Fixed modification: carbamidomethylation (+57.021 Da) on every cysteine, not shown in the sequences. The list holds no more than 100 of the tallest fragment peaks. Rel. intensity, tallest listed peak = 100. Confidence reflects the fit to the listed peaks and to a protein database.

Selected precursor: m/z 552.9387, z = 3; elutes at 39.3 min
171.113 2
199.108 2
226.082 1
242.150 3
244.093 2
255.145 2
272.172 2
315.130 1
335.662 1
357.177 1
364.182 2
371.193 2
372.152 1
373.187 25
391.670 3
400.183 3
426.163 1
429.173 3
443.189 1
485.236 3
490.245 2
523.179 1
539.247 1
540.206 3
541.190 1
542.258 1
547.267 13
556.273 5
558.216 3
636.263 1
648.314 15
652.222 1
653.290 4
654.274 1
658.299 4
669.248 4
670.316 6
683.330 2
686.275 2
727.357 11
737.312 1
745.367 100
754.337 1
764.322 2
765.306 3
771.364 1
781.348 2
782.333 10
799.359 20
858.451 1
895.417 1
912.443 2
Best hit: IQENANEIPTGSMPR
ID confidence: almost certain
Theoretical neutral mass: 1655.7937 Da; Explained intensity: 86%; Taxon: Saccharomyces cerevisiae; Order not shown by the fragments: I1-Q2, S12-M13, P14-R15
Fragment matches: 171.113 is PT-CO internal | 199.108 is PT internal | 226.082 is EN-H2O internal | 242.150 is b2 | 244.093 is EN internal | 255.145 is y2-NH3 | 272.172 is y2 | 315.130 is ENA internal | 357.177 is NEI internal | 364.182 is y7-H2O 2+ | 371.193 is b3 | 372.152 is QEN internal | 373.187 is y7 2+ | 429.173 is ENAN internal | 443.189 is QENA internal | 485.236 is b4 | 490.245 is y4 | 539.247 is b5-NH3 | 547.267 is y5 | 556.273 is b5 | 648.314 is y6 | 653.290 is b6-NH3 | 670.316 is b6 | 727.357 is y7-H2O | 745.367 is y7 | 771.364 is a7 | 781.348 is b7-H2O | 782.333 is b7-NH3 | 799.359 is b7 | 858.451 is y8 | 895.417 is b8-NH3 | 912.443 is b8

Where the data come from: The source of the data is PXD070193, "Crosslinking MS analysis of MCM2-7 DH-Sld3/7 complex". Biological source: Saccharomyces cerevisiae. Recorded for this sample: run type: fraction series; material: purified MCM2-7 double hexamer-Sld3/Sld7 protein complex; treatment: BS3 crosslinking; dose: 5 mM BS3; extract: tryptic peptides, size exclusion enriched crosslinked peptides; fraction: SEC fraction 10. Proteolytic enzyme: trypsin. Source instrument: Orbitrap Fusion Lumos.